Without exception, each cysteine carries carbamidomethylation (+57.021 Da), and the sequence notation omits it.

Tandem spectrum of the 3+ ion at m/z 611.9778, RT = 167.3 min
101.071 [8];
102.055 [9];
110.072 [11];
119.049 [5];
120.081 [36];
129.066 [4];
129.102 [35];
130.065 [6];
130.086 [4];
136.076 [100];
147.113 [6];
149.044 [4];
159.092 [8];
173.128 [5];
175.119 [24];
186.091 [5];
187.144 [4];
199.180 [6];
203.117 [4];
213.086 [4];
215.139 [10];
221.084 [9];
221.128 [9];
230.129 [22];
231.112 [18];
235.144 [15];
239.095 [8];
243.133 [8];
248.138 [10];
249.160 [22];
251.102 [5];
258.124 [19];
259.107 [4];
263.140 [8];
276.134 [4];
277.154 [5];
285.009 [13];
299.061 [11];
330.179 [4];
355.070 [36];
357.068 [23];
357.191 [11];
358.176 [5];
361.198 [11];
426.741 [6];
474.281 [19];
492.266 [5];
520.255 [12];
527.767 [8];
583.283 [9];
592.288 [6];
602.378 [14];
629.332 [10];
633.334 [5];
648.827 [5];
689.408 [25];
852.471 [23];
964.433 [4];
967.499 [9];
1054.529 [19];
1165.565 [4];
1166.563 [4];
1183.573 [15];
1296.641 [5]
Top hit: QFVYLESDYSKLWR
Probability correct: 99%
Not ruled out: none
PTMs: none; Elemental formula: C87H124N20O24; Calculated mass: 1832.9097 Da; Precursor error: +1.0 ppm; Backbone bonds with an ion: 11 of 13; Source protein: Prolyl endopeptidase FAP (FAP, Q12884); Location: 110-123; Protein's organism: Homo sapiens; Neutral mass: 1832.912 Da
Fragment assignments: a1 101.071 | Imm-E 102.055 | Imm-F 120.081 | Imm-Y 136.076 | Imm-W 159.092 | y1 175.119 | internal LE-CO 215.139 | internal VY-CO 235.144 | internal LE 243.133 | a2 248.138 | internal YL-CO 249.160 | internal YS 251.102 | b2-H2O 258.124 | b2-NH3 259.107 | internal VY 263.140 | b2 276.134 | internal YL 277.154 | b3-H2O 357.191 | b3-NH3 358.176 | y2 361.198 | y6++ 426.741 | y3 474.281 | b4-H2O 520.255 | y8++ 527.767 | y9-H2O++ 583.283 | y9++ 592.288 | y4 602.378 | b5-H2O 633.334 | y10++ 648.827 | y5 689.408 | y6 852.471 | b8-H2O 964.433 | y7 967.499 | y8 1054.529 | y9-H2O 1165.565 | y9-H2O isotope 1166.563 | y9 1183.573 | y10 1296.641

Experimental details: The sample was taken from Homo sapiens. Recorded for this sample: material: primary fibroblasts; treatment: untreated control; extract: cytoplasmic fraction; method: LC-MS/MS data-dependent, Q Exactive, label-free. The proteins had been digested by trypsin. Dissociation method: HCD.